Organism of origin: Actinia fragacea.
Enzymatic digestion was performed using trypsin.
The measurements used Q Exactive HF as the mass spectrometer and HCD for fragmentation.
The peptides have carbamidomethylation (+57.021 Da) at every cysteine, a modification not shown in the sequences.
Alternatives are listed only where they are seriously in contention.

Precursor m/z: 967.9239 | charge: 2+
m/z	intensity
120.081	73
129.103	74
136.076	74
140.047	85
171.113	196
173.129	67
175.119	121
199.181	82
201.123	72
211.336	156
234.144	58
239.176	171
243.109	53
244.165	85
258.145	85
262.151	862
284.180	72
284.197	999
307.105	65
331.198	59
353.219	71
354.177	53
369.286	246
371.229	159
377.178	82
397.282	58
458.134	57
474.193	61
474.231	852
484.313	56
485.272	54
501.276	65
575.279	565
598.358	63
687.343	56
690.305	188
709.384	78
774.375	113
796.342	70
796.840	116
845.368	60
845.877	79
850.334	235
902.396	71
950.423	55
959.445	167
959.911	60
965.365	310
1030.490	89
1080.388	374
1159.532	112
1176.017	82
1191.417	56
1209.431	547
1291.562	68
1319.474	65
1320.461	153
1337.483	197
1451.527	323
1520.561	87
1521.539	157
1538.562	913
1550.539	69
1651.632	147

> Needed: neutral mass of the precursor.
Neutral mass = 2 × (m/z − 1.00728) = 1933.833 Da.

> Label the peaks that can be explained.
b3 284.197, y13 1538.562, y2 262.151, y4 474.231, y5 575.279, y10 1209.431, y9 1080.388, y12 1451.527, y8 965.365, a4 369.286, y7 850.334, y11 1337.483, b2 171.113, y6 690.305, internal GIIS 371.229, y13-NH3 1521.539, y11-NH3 1320.461, y1 175.119, y13-H2O 1520.561, y3 377.178, b7-NH3 709.384, internal IS 201.123, internal IS-CO 173.129, y11-H2O 1319.474, b6 598.358, b4 397.282, b5 484.313, y10-H2O 1191.417, internal NQ 243.109

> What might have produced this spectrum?
IGIISNQEN(deam)DCDTPDSR [firm]